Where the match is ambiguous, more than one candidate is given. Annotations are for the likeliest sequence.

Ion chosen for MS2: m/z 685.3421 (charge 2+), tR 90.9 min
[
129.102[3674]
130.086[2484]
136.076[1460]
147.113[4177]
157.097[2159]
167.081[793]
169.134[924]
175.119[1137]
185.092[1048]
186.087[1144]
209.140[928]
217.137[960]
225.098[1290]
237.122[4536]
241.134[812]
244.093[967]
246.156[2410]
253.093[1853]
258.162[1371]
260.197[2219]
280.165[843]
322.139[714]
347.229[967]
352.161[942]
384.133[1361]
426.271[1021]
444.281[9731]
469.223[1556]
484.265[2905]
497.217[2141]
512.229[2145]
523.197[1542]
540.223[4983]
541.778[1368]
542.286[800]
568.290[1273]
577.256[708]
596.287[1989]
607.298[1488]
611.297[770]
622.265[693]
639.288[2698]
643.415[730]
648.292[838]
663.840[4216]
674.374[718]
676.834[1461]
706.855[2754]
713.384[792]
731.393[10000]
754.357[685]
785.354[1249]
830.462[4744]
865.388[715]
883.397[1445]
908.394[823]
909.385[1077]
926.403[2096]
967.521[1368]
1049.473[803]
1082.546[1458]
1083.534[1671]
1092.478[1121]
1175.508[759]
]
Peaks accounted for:
147.113 → y1 +K
260.197 → y2 +I
347.229 → y3 +S
444.281 → y4 +P
674.374 → y6 +TE
731.393 → y7 +G
830.462 → y8 +V
967.521 → y9 +H
484.265 → y9 2+
1082.546 → y10 +D
541.778 → y10 2+
607.298 → y11 2+ +M
157.097 → b1 +[+43.0058]-L
540.223 → b4 +MDH
639.288 → b5 +V
926.403 → b8 +GTE
512.229 → b9 2+ +P
130.086 → y1-NH3
426.271 → y4-H2O
713.384 → y7-H2O
908.394 → b8-H2O
1092.478 → b10-H2O
129.102 → a1
611.297 → a5
676.834 → precursor-NH3 2+
167.081 → internal PS-H2O
185.092 → internal PS
225.098 → internal DH-CO
253.093 → internal DH
352.161 → internal DHV
384.133 → internal MDH
Putative peptide: [+43.0058]-LMDHVGTEPSIK (99%)
Modifications: carbamylation on the N-terminus
Formula: C58H96N16O20S
Calculated monoisotopic mass: 1368.6708 Da
Precursor error: -0.8 ppm
Matched intensity: 62%
Observed mass: 1368.670 Da
Residues the ladder does not order: T7-E8

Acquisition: The biological source of the sample is Homo sapiens. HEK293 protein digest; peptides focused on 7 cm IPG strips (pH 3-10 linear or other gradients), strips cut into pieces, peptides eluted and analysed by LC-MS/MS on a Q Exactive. Sample details: run type: fraction series; strain: HEK293; material: cells; dose: 250 µg peptide; fraction: 02. Enzyme used for proteolysis: trypsin. Fragmentation method: HCD.